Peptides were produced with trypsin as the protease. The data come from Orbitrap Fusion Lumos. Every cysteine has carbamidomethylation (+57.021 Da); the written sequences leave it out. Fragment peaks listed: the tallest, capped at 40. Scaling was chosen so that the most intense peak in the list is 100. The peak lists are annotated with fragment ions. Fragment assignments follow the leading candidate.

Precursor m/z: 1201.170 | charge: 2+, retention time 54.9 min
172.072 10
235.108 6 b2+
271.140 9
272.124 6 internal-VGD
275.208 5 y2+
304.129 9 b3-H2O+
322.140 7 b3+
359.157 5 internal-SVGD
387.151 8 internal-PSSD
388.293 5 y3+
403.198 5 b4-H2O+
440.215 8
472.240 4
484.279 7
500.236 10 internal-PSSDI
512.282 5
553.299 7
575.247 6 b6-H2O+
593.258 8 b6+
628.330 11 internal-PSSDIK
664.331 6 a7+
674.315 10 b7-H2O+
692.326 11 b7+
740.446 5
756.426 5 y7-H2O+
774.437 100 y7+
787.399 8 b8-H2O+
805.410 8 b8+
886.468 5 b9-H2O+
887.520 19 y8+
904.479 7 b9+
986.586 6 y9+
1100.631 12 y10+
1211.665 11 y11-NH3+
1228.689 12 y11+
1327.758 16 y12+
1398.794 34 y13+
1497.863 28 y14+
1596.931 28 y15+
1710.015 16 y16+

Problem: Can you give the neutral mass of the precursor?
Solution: A neutral mass of 2400.325 Da follows from (m/z − 1.00728) × 2.

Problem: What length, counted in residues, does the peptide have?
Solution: Peptide length = 23 residues.

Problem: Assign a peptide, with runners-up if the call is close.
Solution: YASVGDVIVVAVQNVIPSSDIKK [99%]